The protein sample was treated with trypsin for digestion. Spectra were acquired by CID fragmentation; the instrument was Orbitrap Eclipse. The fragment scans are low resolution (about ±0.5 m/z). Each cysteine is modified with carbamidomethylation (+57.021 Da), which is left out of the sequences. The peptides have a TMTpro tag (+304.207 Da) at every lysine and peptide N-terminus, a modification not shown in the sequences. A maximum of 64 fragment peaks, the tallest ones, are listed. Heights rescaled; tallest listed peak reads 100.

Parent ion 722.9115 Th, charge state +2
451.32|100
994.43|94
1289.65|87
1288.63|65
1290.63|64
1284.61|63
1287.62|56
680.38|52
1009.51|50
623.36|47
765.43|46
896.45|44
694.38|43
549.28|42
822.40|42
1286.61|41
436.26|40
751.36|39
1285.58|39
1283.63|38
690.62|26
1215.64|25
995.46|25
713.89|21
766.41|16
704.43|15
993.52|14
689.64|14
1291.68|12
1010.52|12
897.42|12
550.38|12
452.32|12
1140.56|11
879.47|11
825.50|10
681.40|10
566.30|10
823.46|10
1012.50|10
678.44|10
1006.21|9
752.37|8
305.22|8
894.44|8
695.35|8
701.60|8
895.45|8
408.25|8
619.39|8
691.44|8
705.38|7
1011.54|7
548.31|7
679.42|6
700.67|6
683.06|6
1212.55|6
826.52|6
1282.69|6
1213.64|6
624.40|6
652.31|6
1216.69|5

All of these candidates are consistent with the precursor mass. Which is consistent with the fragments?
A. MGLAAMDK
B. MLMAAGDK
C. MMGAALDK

B, MLMAAGDK.

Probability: 0.99
Ion assignments:
408.25 → a1
436.26 → b1
451.32 → y1
452.32 → y1 isotope
548.31 → y2-18
549.28 → b2
550.38 → b2 isotope
566.30 → y2
623.36 → y3
624.40 → y3 isotope
652.31 → a3
680.38 → b3
681.40 → b3 isotope
694.38 → y4
695.35 → y4 isotope
713.89 → parent-18^2+
751.36 → b4
752.37 → b4 isotope
765.43 → y5
766.41 → y5 isotope
822.40 → b5
823.46 → b5 isotope
879.47 → b6
896.45 → y6
897.42 → y6 isotope
994.43 → b7
995.46 → b7 isotope
1009.51 → y7
1010.52 → y7 isotope